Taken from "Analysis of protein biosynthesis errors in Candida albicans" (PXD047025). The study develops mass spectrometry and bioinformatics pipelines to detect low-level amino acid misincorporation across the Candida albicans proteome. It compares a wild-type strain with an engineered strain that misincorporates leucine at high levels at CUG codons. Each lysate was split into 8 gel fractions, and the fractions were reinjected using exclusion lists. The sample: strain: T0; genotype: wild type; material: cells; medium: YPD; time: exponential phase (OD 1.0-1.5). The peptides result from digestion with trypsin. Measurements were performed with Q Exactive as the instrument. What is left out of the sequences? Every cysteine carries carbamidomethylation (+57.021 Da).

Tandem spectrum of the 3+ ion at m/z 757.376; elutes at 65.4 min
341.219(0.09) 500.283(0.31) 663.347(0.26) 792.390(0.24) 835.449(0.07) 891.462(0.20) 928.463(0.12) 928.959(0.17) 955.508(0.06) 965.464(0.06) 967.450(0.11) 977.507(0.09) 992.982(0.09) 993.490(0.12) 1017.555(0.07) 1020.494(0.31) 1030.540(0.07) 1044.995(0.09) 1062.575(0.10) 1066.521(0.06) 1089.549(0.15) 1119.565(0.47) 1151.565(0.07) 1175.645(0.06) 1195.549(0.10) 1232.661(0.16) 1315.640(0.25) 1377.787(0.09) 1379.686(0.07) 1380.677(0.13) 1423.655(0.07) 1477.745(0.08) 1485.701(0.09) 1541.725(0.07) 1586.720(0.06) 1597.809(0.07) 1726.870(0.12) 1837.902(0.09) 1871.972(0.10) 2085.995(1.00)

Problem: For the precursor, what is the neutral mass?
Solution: 2269.106 Da, obtained as 3 × (m/z − 1.00728).

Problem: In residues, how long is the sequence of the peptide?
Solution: It has 20 residues.

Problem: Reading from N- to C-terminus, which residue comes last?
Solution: K, lysine.

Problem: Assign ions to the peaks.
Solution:
- y5, 500.283
- y6, 663.347
- y7, 792.390
- y8, 891.462
- y9, 1020.494
- y10, 1119.565
- y11, 1232.661
- y14, 1597.809
- y15, 1726.870
- y16^2+, 928.463
- y17^2+, 992.982
- y18, 2085.995
- b10, 1151.565
- b12, 1379.686
- y16-18, 1837.902
- y16^2+ 13C, 928.959
- y17^2+ 13C, 993.490

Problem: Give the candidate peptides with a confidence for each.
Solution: ALTEEEIDHIVEVEYPNAAK (0.99)

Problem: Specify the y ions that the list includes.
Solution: y5, y6, y7, y8, y9, y10, y11, y14, y15, y16, y17 and y18.